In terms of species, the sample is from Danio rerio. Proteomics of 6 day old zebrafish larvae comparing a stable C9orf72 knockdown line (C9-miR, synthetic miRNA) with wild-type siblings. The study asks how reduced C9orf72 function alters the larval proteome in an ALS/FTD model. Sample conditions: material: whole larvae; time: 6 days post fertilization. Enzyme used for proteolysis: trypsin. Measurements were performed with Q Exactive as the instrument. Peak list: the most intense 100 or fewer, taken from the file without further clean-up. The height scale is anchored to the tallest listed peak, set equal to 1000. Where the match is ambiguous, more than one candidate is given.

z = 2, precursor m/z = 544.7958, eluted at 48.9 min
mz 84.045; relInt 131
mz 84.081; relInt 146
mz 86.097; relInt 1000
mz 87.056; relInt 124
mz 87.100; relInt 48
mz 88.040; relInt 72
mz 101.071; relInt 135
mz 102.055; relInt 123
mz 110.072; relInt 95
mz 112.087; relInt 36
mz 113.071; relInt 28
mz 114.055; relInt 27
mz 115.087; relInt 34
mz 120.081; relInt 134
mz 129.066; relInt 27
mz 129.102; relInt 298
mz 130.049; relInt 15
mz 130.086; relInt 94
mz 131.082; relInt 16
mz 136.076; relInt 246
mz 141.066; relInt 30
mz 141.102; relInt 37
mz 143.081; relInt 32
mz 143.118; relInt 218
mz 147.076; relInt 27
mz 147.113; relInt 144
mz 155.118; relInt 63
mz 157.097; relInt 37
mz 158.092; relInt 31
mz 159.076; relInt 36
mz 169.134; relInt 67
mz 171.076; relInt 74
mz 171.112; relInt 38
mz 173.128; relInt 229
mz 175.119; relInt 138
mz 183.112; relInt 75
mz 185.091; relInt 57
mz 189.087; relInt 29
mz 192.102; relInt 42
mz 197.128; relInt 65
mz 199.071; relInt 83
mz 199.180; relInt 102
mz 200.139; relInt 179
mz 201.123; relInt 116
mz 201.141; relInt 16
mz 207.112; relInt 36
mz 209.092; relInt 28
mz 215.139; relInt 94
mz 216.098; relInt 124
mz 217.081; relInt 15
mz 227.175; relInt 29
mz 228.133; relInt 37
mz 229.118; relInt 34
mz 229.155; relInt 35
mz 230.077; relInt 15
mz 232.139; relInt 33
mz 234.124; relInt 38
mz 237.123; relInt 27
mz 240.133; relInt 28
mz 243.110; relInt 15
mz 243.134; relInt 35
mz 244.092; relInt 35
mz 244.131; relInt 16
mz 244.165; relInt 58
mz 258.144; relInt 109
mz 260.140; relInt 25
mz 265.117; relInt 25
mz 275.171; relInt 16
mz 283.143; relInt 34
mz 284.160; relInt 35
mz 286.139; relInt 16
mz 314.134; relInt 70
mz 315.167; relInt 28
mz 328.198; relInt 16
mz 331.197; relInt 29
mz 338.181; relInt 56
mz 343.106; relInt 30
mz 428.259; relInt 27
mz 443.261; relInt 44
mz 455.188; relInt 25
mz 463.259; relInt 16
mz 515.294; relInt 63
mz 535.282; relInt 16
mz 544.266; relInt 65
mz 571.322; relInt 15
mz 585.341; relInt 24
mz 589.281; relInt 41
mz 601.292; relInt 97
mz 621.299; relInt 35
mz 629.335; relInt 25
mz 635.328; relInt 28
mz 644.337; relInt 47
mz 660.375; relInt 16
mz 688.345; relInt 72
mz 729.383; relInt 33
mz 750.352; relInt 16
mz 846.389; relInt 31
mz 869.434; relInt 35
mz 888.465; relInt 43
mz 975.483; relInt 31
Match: LSTVVEESPK, almost certain
Molecular formula: C47H81N11O18
Explained intensity: 40%
Backbone bonds with an ion: 6 of 9
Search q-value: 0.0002
Taxon: Danio rerio
Residues whose order the peaks leave open: L1-S2, T3-V4
Assignments: 147.113 = y1; 244.165 = y2; 331.197 = y3; 589.281 = y5; 688.345 = y6; 888.465 = y8; 201.123 = b2; 129.102 = y1-H2O; 130.086 = y1-NH3; 286.139 = y5-H2O²⁺; 183.112 = b2-H2O; 284.160 = b3-H2O; 173.128 = a2; 314.134 = internal-ESP; 84.045 = immonium E-H2O; 84.081 = immonium K-NH3; 86.097 = immonium L/I; 102.055 = immonium E; 87.100 = immonium L/I isotope